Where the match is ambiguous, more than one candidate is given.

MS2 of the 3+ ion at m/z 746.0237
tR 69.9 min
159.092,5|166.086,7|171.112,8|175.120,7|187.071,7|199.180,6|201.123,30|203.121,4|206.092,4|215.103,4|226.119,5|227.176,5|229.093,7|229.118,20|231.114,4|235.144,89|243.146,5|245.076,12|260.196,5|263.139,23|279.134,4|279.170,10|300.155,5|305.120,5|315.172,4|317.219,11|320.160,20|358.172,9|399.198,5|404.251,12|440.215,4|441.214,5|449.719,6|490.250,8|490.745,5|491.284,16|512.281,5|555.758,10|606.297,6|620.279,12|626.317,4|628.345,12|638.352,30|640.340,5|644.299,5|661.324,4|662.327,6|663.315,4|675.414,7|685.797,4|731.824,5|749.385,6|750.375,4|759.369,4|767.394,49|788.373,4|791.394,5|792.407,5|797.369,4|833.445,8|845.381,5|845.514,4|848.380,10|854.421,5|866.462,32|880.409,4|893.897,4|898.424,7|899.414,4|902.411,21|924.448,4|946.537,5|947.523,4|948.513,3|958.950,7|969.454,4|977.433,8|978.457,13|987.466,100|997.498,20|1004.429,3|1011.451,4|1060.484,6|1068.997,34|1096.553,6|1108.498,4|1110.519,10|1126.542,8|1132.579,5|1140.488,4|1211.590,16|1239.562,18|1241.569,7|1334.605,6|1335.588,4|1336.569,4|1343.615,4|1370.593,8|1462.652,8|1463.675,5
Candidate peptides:
* VYGLNNIQADEMVEFSSGLK plus a sodium ion in place of a proton (+21.982 Da), site not determined, probable, 90%
Neutral mass: 2235.049 Da
Peak labels:
int(GL) 171.11
int(VE-CO) 201.12
int(MV-CO) 203.12
int(NN) 229.09
int(VE) 229.12
int(MV) 231.11
a2 235.14
y2 260.20
b2 263.14
y3 317.22
b3 320.16
int(GLNN) 399.20
y4 404.25
y9-H2O^2 490.25
y9-NH3^2 490.75
y5 491.28
y6 638.35
b6-NH3 644.30
b6 661.32
y13^2 731.82
y7-H2O 749.39
y7-NH3 750.38
y7 767.39
y14^2 788.37
y15^2 845.38
y8 866.46
y16-NH3^2 893.90
y16^2 902.41
y17^2 958.95
y18-H2O^2 978.46
y18^2 987.47
y9 997.50
y19-NH3^2 1060.48
y19^2 1069.00
b10 1110.52
y10 1126.54
b11 1239.56
y12 1334.61
b12 1370.59
y13 1462.65

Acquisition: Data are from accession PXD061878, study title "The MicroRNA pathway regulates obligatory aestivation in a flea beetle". Sample species: Psylliodes chrysocephalus. The study asks whether the microRNA pathway regulates obligatory summer dormancy (aestivation) in the cabbage stem flea beetle. Female adults fed dsRNA against Dicer-1 and Drosha, or control dsRNA against GFP, were sampled before aestivation (5 days) and during aestivation (15 days), with controls also at 30 days. Whole-body proteomes were compared by label-free quantification. Sample conditions: material: whole body, adult females (pool of 4). Proteins were digested with trypsin. The fragmentation method was HCD, and the measurements were made on Q Exactive.